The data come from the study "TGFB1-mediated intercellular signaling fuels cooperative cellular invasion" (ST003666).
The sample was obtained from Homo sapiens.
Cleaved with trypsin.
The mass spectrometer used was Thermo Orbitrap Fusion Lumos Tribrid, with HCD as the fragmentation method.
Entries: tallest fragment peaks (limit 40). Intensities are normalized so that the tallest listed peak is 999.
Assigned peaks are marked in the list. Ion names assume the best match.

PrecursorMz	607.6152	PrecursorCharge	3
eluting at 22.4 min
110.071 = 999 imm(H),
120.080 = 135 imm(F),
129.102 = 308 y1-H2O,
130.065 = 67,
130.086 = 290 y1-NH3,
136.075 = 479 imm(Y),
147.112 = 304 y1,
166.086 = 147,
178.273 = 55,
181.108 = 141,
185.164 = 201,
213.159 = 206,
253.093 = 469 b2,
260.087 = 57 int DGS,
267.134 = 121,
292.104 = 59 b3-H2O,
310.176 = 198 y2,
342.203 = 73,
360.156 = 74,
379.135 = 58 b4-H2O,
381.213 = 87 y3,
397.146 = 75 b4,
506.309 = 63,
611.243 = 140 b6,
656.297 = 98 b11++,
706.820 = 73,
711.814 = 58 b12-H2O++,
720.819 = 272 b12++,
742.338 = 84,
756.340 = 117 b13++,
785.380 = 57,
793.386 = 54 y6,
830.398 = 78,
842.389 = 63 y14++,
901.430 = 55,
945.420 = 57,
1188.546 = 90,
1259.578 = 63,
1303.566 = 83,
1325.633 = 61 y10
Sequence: HDGSVDFNRPWEAYK (prob. 0.99)
Theoretical neutral mass: 1819.8278 Da | Explained intensity: 71% | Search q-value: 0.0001 | Protein match: Angiopoietin-related protein 4 (ANGPTL4, Q9BY76) | Residues: 231-245 | Residues the ladder does not order: G3-S4, F7-R9, P10-W11